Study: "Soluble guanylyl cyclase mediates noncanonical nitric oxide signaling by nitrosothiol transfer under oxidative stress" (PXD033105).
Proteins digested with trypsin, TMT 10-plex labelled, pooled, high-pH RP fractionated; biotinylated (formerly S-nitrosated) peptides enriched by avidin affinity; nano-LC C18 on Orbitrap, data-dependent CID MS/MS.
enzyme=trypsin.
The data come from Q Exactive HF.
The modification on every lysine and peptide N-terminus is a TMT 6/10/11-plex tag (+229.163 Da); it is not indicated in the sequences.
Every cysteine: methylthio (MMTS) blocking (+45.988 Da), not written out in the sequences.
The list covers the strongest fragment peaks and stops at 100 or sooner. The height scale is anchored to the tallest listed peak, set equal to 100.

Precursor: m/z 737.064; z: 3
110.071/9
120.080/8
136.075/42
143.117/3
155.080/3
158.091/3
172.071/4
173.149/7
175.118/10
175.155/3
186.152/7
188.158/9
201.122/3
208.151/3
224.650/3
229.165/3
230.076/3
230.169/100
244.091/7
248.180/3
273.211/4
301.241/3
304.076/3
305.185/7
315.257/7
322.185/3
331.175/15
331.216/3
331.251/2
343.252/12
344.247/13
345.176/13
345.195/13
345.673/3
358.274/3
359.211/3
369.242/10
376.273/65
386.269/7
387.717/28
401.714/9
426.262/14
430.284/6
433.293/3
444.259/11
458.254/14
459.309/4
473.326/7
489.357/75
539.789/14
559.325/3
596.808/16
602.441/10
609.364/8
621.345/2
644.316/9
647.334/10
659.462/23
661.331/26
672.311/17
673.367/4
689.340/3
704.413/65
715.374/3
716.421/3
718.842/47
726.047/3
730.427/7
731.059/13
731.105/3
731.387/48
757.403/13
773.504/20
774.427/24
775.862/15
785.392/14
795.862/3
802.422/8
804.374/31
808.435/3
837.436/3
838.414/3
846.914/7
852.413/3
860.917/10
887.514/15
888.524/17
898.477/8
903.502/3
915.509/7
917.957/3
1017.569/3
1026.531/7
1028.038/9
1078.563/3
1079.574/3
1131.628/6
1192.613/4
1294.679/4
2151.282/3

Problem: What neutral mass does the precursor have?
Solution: From (m/z − 1.00728) × 3 we get 2208.170 Da.

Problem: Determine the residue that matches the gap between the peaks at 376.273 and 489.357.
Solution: Delta = 113.084; match: leucine or isoleucine (L/I) (residue mass 113.084).

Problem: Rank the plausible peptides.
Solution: {"RGPCIIYNEDNGIIK": 0.99}

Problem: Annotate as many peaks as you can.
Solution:
136.075,immonium Y
155.080,int GP
172.071,int NG
230.076,int DN
230.169,intact tag
244.091,int NE
304.076,int GPC
345.176,b4(2+)
358.274,a1
376.273,y1
386.269,b1
401.714,b5(2+)
426.262,b2-NH3
458.254,b6(2+)
489.357,y2
539.789,b7(2+)
596.808,b8(2+)
602.441,y3
659.462,y4
661.331,b9(2+)
672.311,b4-NH3
689.340,b4
718.842,b10(2+)
731.059,precursor-H2O(3+)
731.387,precursor-NH3(3+)
773.504,y5
774.427,a5
775.862,b11(2+)
785.392,b5-NH3
795.862,b12-NH3(2+)
802.422,b5
804.374,b12(2+)
860.917,b13(2+)
887.514,a6
888.524,y6
898.477,b6-NH3
915.509,b6
1017.569,y7
1078.563,b7
1079.574,b7+i
1192.613,b8
1294.679,y9